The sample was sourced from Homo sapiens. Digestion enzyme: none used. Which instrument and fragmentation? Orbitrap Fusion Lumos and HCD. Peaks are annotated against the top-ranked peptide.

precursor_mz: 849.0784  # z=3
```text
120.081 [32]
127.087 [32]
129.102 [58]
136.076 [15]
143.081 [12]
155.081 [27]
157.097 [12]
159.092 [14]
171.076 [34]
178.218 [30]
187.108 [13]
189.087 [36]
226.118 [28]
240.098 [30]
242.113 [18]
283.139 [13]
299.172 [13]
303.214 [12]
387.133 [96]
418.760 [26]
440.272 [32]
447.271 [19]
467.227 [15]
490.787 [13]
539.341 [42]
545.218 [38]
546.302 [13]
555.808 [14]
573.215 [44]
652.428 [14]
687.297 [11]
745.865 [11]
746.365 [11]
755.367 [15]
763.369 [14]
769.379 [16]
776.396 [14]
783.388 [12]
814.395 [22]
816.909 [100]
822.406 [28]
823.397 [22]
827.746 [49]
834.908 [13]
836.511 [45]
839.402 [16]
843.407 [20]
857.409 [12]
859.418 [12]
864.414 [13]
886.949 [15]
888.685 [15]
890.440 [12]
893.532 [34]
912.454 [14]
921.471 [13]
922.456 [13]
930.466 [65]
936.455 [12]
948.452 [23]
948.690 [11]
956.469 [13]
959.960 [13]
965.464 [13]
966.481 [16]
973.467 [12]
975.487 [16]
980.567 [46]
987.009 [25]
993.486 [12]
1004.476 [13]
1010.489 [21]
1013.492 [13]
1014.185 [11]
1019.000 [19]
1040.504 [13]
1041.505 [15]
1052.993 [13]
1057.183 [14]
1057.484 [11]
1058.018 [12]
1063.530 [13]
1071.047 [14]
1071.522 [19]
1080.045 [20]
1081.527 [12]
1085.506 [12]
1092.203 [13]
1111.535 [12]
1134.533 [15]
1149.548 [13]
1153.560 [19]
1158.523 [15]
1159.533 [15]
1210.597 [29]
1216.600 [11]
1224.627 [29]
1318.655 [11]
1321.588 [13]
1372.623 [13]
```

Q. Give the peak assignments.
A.
303.214  y2
440.272  y3
539.341  y4
652.428  y5
836.511  y7
418.760  y7++
893.532  y8
447.271  y8++
980.567  y9
490.787  y9++
1224.627  y11
886.949  y15++
930.466  y16++
987.009  y17++
1080.045  y18++
1153.560  y19++
769.379  y19+++
240.098  b2
387.133  b3
573.215  b4
1158.523  b9
1321.588  b10
129.102  y1-H2O
546.302  y10-H2O++
814.395  y14-NH3++
1071.047  y18-H2O++
1372.623  b11-CH4SO
545.218  a4
827.746  p-CH4SO+++
843.407  p-NH3+++
242.113  SGP internal
136.076  imm(Y)
159.092  imm(W)
1159.533  b9 M+1

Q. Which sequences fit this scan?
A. {"(-17.03)-QQM(+15.99)WISKQEYDESGPSIVHRK": "99%"}